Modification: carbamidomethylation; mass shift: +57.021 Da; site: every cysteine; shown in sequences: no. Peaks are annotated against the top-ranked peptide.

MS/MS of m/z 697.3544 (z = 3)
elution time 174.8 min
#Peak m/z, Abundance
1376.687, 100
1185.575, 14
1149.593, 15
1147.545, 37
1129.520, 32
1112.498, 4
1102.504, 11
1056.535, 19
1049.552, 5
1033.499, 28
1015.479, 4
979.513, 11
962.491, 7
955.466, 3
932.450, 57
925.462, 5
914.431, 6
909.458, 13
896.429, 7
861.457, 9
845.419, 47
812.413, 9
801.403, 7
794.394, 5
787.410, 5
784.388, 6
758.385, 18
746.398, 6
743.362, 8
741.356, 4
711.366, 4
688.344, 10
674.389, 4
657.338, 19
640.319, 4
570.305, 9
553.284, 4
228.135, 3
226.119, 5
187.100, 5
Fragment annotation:
b2+	228.14
y4-NH3+	553.28
y4+	570.31
y5+	657.34
b7-H2O+	711.37
y6-NH3+	741.36
y6+	758.39
b8-H2O+	812.41
y7+	845.42
y8-H2O+	914.43
y8+	932.45
y9-H2O+	1015.48
y9+	1033.50
y10+	1147.55
Sequences that fit:
1. LNTELSATLNTSSTSFTFR (strong, 90%)
Modified residues: none | Molecular formula: C90H144N24O33 | Mass error: +4.1 ppm | Matched intensity: 44% | Backbone bonds with an ion: 8 of 18 | Source protein: SAG-related sequence protein SRS48Q (TGVEG_207015, V4YI91) | Residues: 248-266 | Protein's organism: Toxoplasma gondii | Precursor neutral mass: 2089.041 Da

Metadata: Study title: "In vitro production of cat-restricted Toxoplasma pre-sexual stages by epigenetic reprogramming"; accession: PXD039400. The study covers Homo sapiens and Toxoplasma gondii RH. Recorded for this sample: strain: RH AP2XII-1 mAID / AP2XI-2 mAID; material: infected human foreskin fibroblast cells; genotype: AP2XII-1 and AP2XI-2 conditional double knockdown (auxin-inducible degron); treatment: indole-3-acetic acid (AP2 depletion); time: 48 h; medium: DMEM with 10% fetal bovine serum. The protein sample was treated with trypsin for digestion. What were the spectra measured on? Q Exactive HF.